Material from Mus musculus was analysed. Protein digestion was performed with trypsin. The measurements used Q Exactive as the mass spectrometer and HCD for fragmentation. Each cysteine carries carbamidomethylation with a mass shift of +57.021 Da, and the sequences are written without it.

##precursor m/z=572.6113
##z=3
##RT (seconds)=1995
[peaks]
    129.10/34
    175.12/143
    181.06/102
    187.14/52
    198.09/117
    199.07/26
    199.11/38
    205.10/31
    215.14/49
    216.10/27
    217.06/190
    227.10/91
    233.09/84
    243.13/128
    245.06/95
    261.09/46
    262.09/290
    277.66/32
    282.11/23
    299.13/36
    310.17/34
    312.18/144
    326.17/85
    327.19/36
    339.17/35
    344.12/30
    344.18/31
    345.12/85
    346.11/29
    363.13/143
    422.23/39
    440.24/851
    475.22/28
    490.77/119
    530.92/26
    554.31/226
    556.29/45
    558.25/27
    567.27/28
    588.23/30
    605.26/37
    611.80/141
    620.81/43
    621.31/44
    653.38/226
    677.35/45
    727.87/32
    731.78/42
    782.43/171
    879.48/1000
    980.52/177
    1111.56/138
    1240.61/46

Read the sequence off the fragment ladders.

Taking the precursor at m/z 572.6113 with its charge of 3+, we get a neutral mass of 1714.812 Da.

y ions: C-terminus first, starting mass water plus a proton (19.018):
y1 175.12: +156.10 = R
y2 312.18: +137.06 = H
y 554.31: +242.13 = perhaps E + L/I, or K + N (order unknown)
y 653.38: +99.07 = V
y 782.43: +129.05 = E
y 879.48: +97.05 = P
y 980.52: +101.04 = T
y 1111.56: +131.04 = M
y 1240.61: +129.05 = E
Last y ion to whole peptide (MH+): 475.21 = a gap of unknown composition

b ladder, read from the N-terminal end, beginning with a proton (1.007):
b2 262.09: +261.08 = perhaps C(+57.02) + T, or M(+15.99) + N (order unknown)
b3 363.13: +101.04 = T
b5 605.26: +242.13 = perhaps E + L/I, or K + N (order unknown)

Given the precursor mass, the b ion at 363.13 and the y ion at 1240.61 break bonds that are 113.09 apart: L/I

The steps fix [261.08]TLEMTPEV[242.13]HR, where a mass stands for residues that they leave open. Leu and Ile weigh the same, so both are written L.

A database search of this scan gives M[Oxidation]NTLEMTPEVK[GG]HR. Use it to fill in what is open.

The gap of 261.08 is M[Oxidation]N, calculated 261.078.
The gap of 242.13 is K[GG], calculated 242.138.
Total: 1714.813 Da calculated, 1714.812 Da from the precursor.

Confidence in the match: secure, 99%
Peak identities:
175.12	y1
312.18	y2
554.31	y3
277.66	y3++
653.38	y4
327.19	y4++
782.43	y5
879.48	y6
440.24	y6++
980.52	y7
490.77	y7++
1111.56	y8
556.29	y8++
1240.61	y9
620.81	y9++
677.35	y10++
727.87	y11++
262.09	b2
363.13	b3
605.26	b5
611.80	y9-H2O++
198.09	b2-CH4SO
245.06	b2-NH3
299.13	b3-CH4SO
345.12	b3-H2O
346.11	b3-NH3
588.23	b5-NH3
187.14	internal TL-CO
199.11	internal TP
205.10	internal MT-CO
215.14	internal TL
216.10	internal NT
227.10	internal PE
233.09	internal MT
243.13	internal LE
261.09	internal EM
326.17	internal PEV
344.18	internal TLE
475.22	internal TLEM
621.31	y9++ isotope